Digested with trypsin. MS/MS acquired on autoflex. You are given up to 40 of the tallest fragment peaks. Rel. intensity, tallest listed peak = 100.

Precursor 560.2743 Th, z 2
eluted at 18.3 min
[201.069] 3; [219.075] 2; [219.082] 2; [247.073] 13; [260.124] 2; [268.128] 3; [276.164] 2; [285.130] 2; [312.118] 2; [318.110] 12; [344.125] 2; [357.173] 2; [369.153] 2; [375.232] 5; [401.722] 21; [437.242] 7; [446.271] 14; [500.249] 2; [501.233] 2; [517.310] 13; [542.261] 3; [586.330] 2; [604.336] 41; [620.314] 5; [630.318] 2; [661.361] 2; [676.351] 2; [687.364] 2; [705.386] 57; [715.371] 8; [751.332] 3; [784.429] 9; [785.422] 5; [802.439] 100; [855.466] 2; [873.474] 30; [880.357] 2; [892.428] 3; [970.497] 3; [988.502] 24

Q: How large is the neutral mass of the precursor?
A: Using (m/z − 1.00728) × 2, the mass is 1118.534 Da.

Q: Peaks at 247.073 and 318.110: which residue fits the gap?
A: They sit 71.037 apart, and that matches alanine (A) (residue mass 71.037).

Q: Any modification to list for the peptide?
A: Nope.

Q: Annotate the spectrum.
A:
276.164: y2
375.232: y3
446.271: y4
517.310: y5
604.336: y6
705.386: y7
802.439: y8
401.722: y8(2+)
873.474: y9
437.242: y9(2+)
988.502: y10
247.073: b2
318.110: b3
586.330: y6-H2O
784.429: y8-H2O
855.466: y9-H2O
970.497: y10-H2O
219.082: a2
260.124: internal-TSA
357.173: internal-APTS

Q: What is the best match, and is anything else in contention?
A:
* MDAPTSAAVTR [0.99]

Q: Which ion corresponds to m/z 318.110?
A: You are looking at b3 at m/z 318.110, which corresponds to the first 3 residues (MDA), charge 1+.

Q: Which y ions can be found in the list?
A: y2, y3, y4, y5, y6, y7, y8, y9 and y10.

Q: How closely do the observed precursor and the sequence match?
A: With a calculated m/z of 560.2768, the error comes to -4.4 ppm.

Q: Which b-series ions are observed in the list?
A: b2 and b3.